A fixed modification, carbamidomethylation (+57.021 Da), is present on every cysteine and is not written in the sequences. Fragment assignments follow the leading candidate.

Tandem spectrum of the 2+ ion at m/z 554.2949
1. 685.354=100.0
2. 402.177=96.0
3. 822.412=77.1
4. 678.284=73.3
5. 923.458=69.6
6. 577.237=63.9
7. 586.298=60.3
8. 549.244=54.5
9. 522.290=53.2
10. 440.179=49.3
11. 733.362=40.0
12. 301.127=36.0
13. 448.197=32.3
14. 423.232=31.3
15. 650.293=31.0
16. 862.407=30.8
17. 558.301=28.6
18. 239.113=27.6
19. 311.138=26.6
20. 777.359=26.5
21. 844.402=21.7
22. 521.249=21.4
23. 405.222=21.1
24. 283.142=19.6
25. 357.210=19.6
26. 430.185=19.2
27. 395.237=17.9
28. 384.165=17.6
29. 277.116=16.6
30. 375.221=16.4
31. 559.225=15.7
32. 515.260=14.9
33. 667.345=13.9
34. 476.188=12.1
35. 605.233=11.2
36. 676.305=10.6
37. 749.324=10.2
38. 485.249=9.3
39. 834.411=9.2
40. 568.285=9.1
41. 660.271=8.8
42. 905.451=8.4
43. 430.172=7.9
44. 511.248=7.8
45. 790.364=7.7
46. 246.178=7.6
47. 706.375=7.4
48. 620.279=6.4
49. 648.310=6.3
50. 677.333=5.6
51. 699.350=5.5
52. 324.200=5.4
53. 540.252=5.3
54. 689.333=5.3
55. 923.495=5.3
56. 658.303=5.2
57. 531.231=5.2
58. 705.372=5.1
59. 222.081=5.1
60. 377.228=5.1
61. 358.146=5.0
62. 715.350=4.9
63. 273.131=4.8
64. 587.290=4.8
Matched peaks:
mz,ion
246.18,y2
375.22,y3
522.29,y4
685.35,y5
822.41,y6
923.46,y7
423.23,b4
586.30,b5
733.36,b6
862.41,b7
357.21,y3-H2O
667.35,y5-H2O
905.45,y7-H2O
405.22,b4-H2O
568.29,b5-H2O
715.35,b6-H2O
844.40,b7-H2O
395.24,a4
558.30,a5
705.37,a6
834.41,a7
239.11,TH internal
273.13,HY-CO internal
277.12,FE internal
283.14,YF-CO internal
301.13,HY internal
311.14,YF internal
384.17,THY-H2O internal
402.18,THY internal
440.18,YFE internal
448.20,HYF internal
515.26,ITHY internal
549.24,THYF internal
577.24,HYFE internal
Likeliest peptide: AITHYFEVK
Est. probability: 99%
Calculated monoisotopic mass: 1106.5760 Da
Precursor mass error: -0.7 ppm
Intensity explained: 76%
Cleavages seen: 6 of 8
From protein: Alpha-2-macroglobulin (LOC113115116, A0A6P6QYB1)
Residues: 211-219
Order not fixed by the main ion series: A1-I2, V8-K9

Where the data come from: Enzyme: trypsin. MS used: timsTOF Pro.